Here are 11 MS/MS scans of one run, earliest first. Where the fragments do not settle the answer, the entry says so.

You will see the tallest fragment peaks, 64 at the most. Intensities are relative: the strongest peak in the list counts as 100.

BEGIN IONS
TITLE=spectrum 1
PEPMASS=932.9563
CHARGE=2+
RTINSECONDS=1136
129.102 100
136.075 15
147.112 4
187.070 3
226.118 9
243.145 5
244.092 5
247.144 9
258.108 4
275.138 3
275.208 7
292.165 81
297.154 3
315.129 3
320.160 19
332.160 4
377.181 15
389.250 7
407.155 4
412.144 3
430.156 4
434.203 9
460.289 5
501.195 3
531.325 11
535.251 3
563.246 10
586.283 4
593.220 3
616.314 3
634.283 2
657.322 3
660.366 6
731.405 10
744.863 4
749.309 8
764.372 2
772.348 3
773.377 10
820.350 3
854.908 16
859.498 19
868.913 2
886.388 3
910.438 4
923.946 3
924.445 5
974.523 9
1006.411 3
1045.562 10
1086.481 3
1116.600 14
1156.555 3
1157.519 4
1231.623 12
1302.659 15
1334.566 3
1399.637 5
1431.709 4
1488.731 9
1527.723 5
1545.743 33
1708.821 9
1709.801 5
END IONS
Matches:
1) [+57.0215]-VYGGEADAADKAEAANKK - moderate, 80%
Fragment annotation: {"y1": 147.112, "y2": 275.208, "y3": 389.250, "y4": 460.289, "y5": 531.325, "y6": 660.366, "y7": 731.405, "y8": 859.498, "y9": 974.523, "y10": 1045.562, "y11": 1116.600, "y12": 1231.623, "y12 2+": 616.314, "y13": 1302.659, "y14": 1431.709, "y15": 1488.731, "y15 2+": 744.863, "y16": 1545.743, "y16 2+": 773.377, "y17": 1708.821, "y17 2+": 854.908, "b2": 320.160, "b3": 377.181, "b4": 434.203, "b5": 563.246, "b6": 634.283, "b7": 749.309, "b8": 820.350, "b10": 1006.411, "y16-H2O": 1527.723, "y16-H2O 2+": 764.372, "a1": 129.102, "a2": 292.165, "a5": 535.251, "parent-H2O 2+": 923.946, "parent-NH3 2+": 924.445, "int GE": 187.070, "int NK": 243.145, "int GGE": 244.092, "int GEA": 258.108, "int GGEA": 315.129, "int YGGE": 407.155, "Y immonium": 136.075}

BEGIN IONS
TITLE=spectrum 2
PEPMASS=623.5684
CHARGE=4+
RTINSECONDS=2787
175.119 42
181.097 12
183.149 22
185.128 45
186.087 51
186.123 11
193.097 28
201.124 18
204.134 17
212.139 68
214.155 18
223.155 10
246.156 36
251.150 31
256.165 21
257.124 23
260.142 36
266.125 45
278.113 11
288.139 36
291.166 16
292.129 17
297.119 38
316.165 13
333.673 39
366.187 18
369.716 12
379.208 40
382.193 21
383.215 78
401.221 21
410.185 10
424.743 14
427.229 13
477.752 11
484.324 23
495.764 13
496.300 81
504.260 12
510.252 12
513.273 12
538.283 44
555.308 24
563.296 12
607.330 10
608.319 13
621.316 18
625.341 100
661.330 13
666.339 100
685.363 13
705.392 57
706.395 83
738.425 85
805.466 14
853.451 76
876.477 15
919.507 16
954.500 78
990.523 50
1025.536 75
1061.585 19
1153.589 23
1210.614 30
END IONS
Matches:
1) [+57.0215]-VMIHQPLGGYQGQATDIEIHAR - moderate, 75%
Fragment annotation: {"y1": 175.119, "y2": 246.156, "y3": 383.215, "y4": 496.300, "y5": 625.341, "y6": 738.425, "y6 2+": 369.716, "y7": 853.451, "y7 2+": 427.229, "y8": 954.500, "y8 2+": 477.752, "y9": 1025.536, "y9 2+": 513.273, "y11": 1210.614, "b2": 288.139, "b3": 401.221, "b4": 538.283, "b5": 666.339, "b5 2+": 333.673, "b7": 876.477, "b9": 990.523, "b9 2+": 495.764, "b10": 1153.589, "y3-NH3": 366.187, "y5-H2O": 607.330, "y5-NH3": 608.319, "a2": 260.142, "int QG": 186.087, "int IH-CO": 223.155, "int IH": 251.150, "int GQA": 257.124, "int HQ": 266.125, "int GGY": 278.113, "int YQ": 292.129, "int IHQ": 379.208, "int MIH": 382.193, "int MIHQ": 510.252}

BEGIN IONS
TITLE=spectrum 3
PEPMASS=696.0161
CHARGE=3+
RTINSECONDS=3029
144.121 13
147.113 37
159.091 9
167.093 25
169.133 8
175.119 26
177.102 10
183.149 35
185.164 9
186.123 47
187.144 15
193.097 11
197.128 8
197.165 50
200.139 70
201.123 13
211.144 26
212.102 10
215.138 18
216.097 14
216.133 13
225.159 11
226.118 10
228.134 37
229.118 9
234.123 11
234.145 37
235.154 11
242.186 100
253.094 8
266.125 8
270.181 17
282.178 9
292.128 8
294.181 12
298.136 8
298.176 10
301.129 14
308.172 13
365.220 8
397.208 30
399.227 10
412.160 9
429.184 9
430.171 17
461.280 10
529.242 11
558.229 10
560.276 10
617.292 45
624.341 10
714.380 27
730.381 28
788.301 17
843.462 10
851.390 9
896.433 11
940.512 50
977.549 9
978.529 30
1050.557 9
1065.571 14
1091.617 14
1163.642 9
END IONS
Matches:
1) [+57.0215]-LVEYHQM[+15.9949]TAPLIGYYSK - moderate, 75%
Fragment annotation: {"y1": 147.113, "y2": 234.145, "y3": 397.208, "y4": 560.276, "y5": 617.292, "y6": 730.381, "y7": 843.462, "y8": 940.512, "b2": 270.181, "b3": 399.227, "y2-H2O": 216.133, "b8-H2O 2+": 529.242, "a2": 242.186, "int EYH-H2O": 412.160, "int EYH": 430.171, "int EYHQ": 558.229}

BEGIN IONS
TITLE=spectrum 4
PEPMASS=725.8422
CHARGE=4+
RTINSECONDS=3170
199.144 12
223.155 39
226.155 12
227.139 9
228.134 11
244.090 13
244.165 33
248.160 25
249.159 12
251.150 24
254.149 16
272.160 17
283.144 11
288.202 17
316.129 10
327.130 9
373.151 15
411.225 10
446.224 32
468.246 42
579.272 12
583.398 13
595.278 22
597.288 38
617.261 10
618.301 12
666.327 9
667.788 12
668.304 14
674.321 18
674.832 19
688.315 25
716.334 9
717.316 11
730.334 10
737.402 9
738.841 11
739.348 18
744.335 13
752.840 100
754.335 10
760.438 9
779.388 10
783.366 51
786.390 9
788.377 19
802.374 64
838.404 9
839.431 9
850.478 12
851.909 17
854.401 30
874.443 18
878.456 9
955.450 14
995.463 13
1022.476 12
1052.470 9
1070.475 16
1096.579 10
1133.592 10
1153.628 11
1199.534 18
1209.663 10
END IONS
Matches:
1) [+57.0215]-LTMQHAQQHGWEVVQDTAWEGYTK - moderate, 70%
Fragment annotation: {"y2": 248.160, "y3": 411.225, "y4": 468.246, "y5": 597.288, "y6": 783.366, "y7": 854.401, "y8": 955.450, "y9": 1070.475, "b2": 272.160, "b6": 739.348, "b8": 995.463, "b10 2+": 595.278, "b11 2+": 688.315, "b12 2+": 752.840, "b13 2+": 802.374, "b14 2+": 851.909, "y5-H2O": 579.272, "y9-H2O": 1052.470, "b2-H2O": 254.149, "b12-NH3 2+": 744.335, "a2": 244.165, "int VV": 199.144, "int VQ": 228.134, "int WE": 316.129, "int GWE": 373.151}

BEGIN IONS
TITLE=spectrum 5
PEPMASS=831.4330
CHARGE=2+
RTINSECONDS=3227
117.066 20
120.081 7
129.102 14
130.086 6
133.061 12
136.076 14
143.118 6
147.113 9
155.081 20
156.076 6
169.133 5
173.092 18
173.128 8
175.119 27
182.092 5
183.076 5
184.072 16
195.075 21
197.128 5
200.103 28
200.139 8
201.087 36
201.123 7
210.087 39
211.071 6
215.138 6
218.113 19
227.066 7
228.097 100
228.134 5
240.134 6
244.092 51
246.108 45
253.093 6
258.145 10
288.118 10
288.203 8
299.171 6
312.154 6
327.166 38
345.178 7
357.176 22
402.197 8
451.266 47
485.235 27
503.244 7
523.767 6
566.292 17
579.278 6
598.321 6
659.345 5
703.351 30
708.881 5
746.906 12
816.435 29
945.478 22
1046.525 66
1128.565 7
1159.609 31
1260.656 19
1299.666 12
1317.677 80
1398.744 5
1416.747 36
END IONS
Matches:
1) [+57.0215]-STVGTITEIHDYLR - very weak, 35%
Fragment annotation: {"y1": 175.119, "y2": 288.203, "y3": 451.266, "y4": 566.292, "y5": 703.351, "y6": 816.435, "y7": 945.478, "y8": 1046.525, "y8 2+": 523.767, "y9": 1159.609, "y10": 1260.656, "y11": 1317.677, "y11 2+": 659.345, "y12": 1416.747, "y12 2+": 708.881, "b2": 246.108, "b3": 345.178, "b4": 402.197, "b5": 503.244, "y11-H2O": 1299.666, "y12-H2O": 1398.744, "b2-H2O": 228.097, "b3-H2O": 327.166, "b5-H2O": 485.235, "b6-H2O": 598.321, "a1": 117.066, "a2": 218.113, "int TV-CO": 173.128, "int TI-H2O": 197.128, "int TV": 201.123, "int TI": 215.138, "int TVG-H2O": 240.134, "int HD": 253.093, "int TVG": 258.145, "Y immonium": 136.076}

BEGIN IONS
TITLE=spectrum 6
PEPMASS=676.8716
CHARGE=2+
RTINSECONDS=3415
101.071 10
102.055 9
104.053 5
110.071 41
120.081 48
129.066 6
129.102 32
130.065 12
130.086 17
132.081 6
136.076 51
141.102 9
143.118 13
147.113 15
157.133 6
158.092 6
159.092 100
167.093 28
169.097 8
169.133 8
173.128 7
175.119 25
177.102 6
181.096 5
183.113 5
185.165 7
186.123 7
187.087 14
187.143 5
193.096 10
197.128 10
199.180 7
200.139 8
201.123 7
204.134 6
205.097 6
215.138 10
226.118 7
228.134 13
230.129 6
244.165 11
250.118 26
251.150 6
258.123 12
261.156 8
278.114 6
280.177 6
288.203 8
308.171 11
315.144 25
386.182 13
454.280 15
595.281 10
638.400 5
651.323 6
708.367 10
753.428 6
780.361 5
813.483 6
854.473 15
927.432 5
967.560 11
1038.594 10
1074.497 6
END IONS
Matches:
1) GAWALTDALH[+57.0215]IK - moderate, 75%
Fragment annotation: {"y1": 147.113, "y3": 454.280, "y5": 638.400, "y6": 753.428, "y7": 854.473, "y8": 967.560, "y9": 1038.594, "b2": 129.066, "b3": 315.144, "b4": 386.182, "y1-H2O": 129.102, "y1-NH3": 130.086, "a2": 101.071, "H immonium": 110.071, "W immonium": 159.092}

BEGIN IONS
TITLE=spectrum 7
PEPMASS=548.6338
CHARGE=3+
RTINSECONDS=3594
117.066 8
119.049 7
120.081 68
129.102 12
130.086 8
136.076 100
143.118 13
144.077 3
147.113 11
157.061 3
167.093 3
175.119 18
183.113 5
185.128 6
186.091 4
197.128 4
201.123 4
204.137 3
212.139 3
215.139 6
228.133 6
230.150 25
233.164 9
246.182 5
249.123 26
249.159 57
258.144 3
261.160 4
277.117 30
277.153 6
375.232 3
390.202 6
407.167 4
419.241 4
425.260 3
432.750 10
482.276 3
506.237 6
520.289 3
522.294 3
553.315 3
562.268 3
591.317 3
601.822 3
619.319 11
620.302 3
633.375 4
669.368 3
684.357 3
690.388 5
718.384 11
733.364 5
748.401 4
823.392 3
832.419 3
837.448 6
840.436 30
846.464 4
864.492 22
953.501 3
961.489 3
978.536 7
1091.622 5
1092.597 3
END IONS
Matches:
1) YIFELNPDH[+57.0215]VLVK - weak, 60%
2) YIFELNPD[+57.0215]HVLVK - very weak, 10%
Positional isomers that this scan does not fully resolve.
Fragment annotation for the first candidate: {"y1": 147.113, "y2": 246.182, "y7": 864.492, "y7 2+": 432.750, "y8": 978.536, "y9": 1091.622, "b2": 277.153, "y1-H2O": 129.102, "y1-NH3": 130.086, "a2": 249.159, "int LN": 228.133, "int IF-CO": 233.164, "int FE-CO": 249.123, "int IF": 261.160, "int FE": 277.117, "int IFE": 390.202, "int PDH[+57.0215]": 407.167, "int PDH[+57.0215]V": 506.237, "int PDH[+57.0215]VL": 619.319, "int PDH[+57.0215]VLV": 718.384, "F immonium": 120.081, "Y immonium": 136.076}

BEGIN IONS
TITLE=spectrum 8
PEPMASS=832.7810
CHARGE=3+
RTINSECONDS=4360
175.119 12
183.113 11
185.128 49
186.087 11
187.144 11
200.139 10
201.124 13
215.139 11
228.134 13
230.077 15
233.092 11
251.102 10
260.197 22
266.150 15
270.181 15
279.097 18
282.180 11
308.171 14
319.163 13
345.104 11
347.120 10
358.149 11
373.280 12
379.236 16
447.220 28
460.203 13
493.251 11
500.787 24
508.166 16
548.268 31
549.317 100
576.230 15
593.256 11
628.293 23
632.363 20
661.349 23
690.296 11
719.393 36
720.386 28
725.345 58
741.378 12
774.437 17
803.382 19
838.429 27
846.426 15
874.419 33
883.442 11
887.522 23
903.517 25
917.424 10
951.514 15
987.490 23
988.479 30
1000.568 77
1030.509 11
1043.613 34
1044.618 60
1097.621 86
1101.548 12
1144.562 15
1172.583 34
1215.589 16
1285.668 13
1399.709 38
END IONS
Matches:
1) ALANFYH[+57.0215]LGQLNPPALSGSDILK - moderate, 70%
Fragment annotation: {"y2": 260.197, "y3": 373.280, "y3 2+": 187.144, "y6": 632.363, "y7": 719.393, "y9": 903.517, "y10": 1000.568, "y10 2+": 500.787, "y11": 1097.621, "y11 2+": 549.317, "b2": 185.128, "b7": 874.419, "b10": 1172.583, "b11": 1285.668, "b12": 1399.709, "y6-NH3 2+": 308.171, "a7": 846.426, "int LS-H2O": 183.113, "int AN": 186.087, "int LN-CO": 200.139, "int LS": 201.124, "int LN": 228.134, "int PPA": 266.150, "int PAL": 282.180, "int SGSD": 347.120, "int YH[+57.0215]": 358.149, "int PPAL": 379.236, "int H[+57.0215]LGQ": 493.251}

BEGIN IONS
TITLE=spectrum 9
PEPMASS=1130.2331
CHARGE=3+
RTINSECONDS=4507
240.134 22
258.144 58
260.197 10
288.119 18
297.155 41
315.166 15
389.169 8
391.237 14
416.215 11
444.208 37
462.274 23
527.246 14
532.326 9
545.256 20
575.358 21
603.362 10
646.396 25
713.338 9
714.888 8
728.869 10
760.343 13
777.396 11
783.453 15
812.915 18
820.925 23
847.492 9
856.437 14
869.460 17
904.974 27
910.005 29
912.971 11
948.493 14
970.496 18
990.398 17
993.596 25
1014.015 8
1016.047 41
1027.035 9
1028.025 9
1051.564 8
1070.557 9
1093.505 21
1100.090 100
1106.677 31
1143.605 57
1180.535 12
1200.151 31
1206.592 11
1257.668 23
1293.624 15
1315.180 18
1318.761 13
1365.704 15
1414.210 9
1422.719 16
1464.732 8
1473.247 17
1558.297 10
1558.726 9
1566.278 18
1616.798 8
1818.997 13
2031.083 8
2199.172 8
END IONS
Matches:
1) [+57.0215]-VTGETNTDDLSPAPDAWSRPDIPLHALAMLK - strong, 90%
Fragment annotation: {"y2": 260.197, "y3": 391.237, "y4": 462.274, "y5": 575.358, "y6": 646.396, "y7": 783.453, "y9": 993.596, "y10": 1106.677, "y12": 1318.761, "y16": 1818.997, "y16 2+": 910.005, "y18": 2031.083, "y18 2+": 1016.047, "y19 2+": 1051.564, "y20": 2199.172, "y20 2+": 1100.090, "y21 2+": 1143.605, "y22 2+": 1200.151, "y23 2+": 1257.668, "y24 2+": 1315.180, "y25 2+": 1365.704, "y26 2+": 1422.719, "y27 2+": 1473.247, "y29 2+": 1566.278, "y30 2+": 1616.798, "b2": 258.144, "b3": 315.166, "b4": 444.208, "b5": 545.256, "b7": 760.343, "b9": 990.398, "y26-NH3 2+": 1414.210, "y27-NH3 2+": 1464.732, "b2-H2O": 240.134, "b3-H2O": 297.155, "b5-H2O": 527.246, "a4": 416.215, "int TGE": 288.119, "int TGET": 389.169, "int PLHAL": 532.326, "int PLHALA": 603.362, "int PDAWSR": 713.338}

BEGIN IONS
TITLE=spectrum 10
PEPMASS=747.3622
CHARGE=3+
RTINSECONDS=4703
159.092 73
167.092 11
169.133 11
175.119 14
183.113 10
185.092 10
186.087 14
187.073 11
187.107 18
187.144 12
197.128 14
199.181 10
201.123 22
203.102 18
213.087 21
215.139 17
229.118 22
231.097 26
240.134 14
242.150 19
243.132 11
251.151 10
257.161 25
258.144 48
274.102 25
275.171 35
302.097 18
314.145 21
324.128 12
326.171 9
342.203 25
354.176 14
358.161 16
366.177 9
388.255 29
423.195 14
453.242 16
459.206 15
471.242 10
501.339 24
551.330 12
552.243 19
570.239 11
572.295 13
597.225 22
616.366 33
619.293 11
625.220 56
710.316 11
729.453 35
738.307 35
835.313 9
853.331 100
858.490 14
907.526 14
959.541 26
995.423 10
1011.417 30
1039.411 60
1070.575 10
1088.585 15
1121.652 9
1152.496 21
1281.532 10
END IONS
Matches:
1) [+57.0215]-DEEGHIDWLETELDLIQK - moderate, 65%
Fragment annotation: {"y2": 275.171, "y3": 388.255, "y4": 501.339, "y5": 616.366, "y6": 729.453, "y7": 858.490, "y8": 959.541, "y9": 1088.585, "b2": 302.097, "b5": 625.220, "b6": 738.307, "b7": 853.331, "b8": 1039.411, "b9": 1152.496, "b10": 1281.532, "y2-H2O": 257.161, "y2-NH3": 258.144, "y9-H2O": 1070.575, "b7-H2O": 835.313, "a2": 274.102, "a5": 597.225, "a8": 1011.417, "int EG": 187.073, "int ID-CO": 201.123, "int ET-CO": 203.102, "int ET-H2O": 213.087, "int LE-CO": 215.139, "int ID": 229.118, "int ET": 231.097, "int IQ": 242.150, "int LE": 243.132, "int HI": 251.151, "int EGH": 324.128, "int LDL": 342.203, "int ELD": 358.161, "int HID": 366.177, "int TELD": 459.206, "int ELDL": 471.242, "W immonium": 159.092}

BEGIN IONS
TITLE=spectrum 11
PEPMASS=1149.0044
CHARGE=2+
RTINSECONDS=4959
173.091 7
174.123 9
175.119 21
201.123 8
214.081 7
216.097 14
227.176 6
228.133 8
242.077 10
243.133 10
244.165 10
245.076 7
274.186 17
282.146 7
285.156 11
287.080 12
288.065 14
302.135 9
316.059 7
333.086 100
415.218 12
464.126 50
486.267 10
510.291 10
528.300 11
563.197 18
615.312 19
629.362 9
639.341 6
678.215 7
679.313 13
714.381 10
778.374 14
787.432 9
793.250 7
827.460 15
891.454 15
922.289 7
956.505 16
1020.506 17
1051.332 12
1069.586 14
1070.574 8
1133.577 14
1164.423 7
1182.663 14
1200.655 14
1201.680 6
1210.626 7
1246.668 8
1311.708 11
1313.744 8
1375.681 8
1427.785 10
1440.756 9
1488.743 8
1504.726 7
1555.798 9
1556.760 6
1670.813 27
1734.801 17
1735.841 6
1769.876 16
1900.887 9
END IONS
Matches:
1) [+57.0215]-C[+57.0215]DMVDDEELLELVEM[+15.9949]EVR - moderate, 75%
Fragment annotation: {"y1": 175.119, "y2": 274.186, "y5": 679.313, "y6": 778.374, "y7": 891.454, "y8": 1020.506, "y9": 1133.577, "y10": 1246.668, "y14": 1734.801, "b2": 333.086, "b3": 464.126, "b4": 563.197, "b5": 678.215, "b6": 793.250, "b7": 922.289, "b8": 1051.332, "b9": 1164.423, "y4-CH4SO": 486.267, "y5-CH4SO": 615.312, "y6-CH4SO": 714.381, "y7-CH4SO": 827.460, "y8-CH4SO": 956.505, "y9-CH4SO": 1069.586, "y10-CH4SO": 1182.663, "y11-CH4SO": 1311.708, "y12-CH4SO": 1440.756, "y14-CH4SO": 1670.813, "y15-CH4SO": 1769.876, "int LL": 227.176, "int EL": 243.133, "int DE": 245.076}

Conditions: The sample was obtained from Escherichia coli. The proteins underwent trypsin digestion. Acquisition details: instrument Q Exactive, fragmentation HCD.